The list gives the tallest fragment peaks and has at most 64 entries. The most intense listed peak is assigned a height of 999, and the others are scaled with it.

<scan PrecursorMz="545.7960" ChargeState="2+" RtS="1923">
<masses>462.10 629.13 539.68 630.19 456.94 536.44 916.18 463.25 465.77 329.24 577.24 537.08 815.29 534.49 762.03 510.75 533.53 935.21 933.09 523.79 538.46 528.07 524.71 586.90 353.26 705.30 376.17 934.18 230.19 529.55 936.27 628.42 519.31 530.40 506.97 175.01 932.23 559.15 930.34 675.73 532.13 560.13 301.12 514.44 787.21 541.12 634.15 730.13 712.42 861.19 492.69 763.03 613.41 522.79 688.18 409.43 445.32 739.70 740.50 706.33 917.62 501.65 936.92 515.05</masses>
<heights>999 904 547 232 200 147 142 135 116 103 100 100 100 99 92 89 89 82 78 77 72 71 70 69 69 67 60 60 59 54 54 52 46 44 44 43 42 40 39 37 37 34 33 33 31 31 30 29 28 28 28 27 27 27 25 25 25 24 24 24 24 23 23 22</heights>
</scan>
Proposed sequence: [+229.1629]-VQGDWTR 0.98
Calculated mass: 1089.5770 Da | Precursor mass error: +0.4 ppm | Share of listed intensity explained: 54% | Cleavages seen: 6 of 6 | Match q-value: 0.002 | Organism: Mus musculus | Measured neutral mass: 1089.577 Da | Stretches of unproven order: none
Identified fragments: y1 = 175.01 | a1 = 301.12 | b1 = 329.24 | b2 = 456.94 | y3 = 462.10 | y3 isotope = 463.25 | p-H2O++ = 536.44 | y4-H2O = 559.15 | y4 = 577.24 | b4 = 629.13 | b4 isotope = 630.19 | y5 = 634.15 | y6 = 762.03 | y6 isotope = 763.03 | b5 = 815.29 | b6 = 916.18

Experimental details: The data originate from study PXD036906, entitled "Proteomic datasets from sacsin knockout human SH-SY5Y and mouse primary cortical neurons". The origin of the sample is Mus musculus. Protein digestion was performed with trypsin. The data were collected using CID fragmentation. MS2 resolution: low (0.5 m/z tolerance).